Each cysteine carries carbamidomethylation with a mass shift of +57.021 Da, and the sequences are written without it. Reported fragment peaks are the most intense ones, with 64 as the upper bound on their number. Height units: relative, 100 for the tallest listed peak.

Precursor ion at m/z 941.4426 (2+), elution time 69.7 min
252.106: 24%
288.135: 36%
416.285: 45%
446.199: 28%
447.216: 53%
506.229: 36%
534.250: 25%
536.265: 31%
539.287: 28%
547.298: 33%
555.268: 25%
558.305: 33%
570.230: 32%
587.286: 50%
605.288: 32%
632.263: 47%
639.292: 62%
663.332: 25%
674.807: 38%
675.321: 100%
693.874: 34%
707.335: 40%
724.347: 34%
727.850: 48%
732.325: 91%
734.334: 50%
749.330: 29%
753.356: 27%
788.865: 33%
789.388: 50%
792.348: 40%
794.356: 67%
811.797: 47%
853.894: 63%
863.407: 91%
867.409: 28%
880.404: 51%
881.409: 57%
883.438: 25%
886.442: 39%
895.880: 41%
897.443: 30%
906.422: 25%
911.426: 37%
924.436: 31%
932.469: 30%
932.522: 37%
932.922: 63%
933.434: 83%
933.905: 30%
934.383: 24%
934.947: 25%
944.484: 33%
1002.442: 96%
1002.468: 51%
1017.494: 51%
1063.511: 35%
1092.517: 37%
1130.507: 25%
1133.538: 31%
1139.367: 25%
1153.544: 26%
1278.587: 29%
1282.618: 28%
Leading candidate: ASFIDAFQHASCQLMR (99%)
PTMs: only the fixed ones | Theoretical neutral mass: 1880.8662 Da | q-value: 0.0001 | Protein match: E3 ubiquitin-protein ligase DTX3L (DTX3L, Q8TDB6) | Residues: 435-450 | Neutral mass: 1880.871 Da | Termini: one end was not made by the enzyme | Order taken from the database: A1-D5, M15-R16
Annotation: 288.135 b3-H2O; 534.250 b5; 547.298 y4; 587.286 b6-H2O; 605.288 b6; 639.292 y10++; 674.807 y11++; 707.335 y5; 732.325 b13++; 734.334 b7-H2O; 788.865 b14++; 794.356 y6; 853.894 y14-NH3++; 863.407 b8-NH3; 880.404 b8; 881.409 b8 isotope; 932.922 precursor-NH3++; 1002.468 y8; 1017.494 b9; 1130.507 y9

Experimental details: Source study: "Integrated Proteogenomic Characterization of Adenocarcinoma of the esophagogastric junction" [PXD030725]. Sample source (organism): Homo sapiens. Proteomic and phosphoproteomic profiling of esophagogastric junction adenocarcinoma tumors and paired normal adjacent tissues from patients. The design supports tumor versus normal adjacent tissue comparisons and comparison of proteomic subtypes among tumors. Sample conditions: material: esophagogastric junction tissue. Proteins were proteolysed with trypsin. Instrument: autoflex.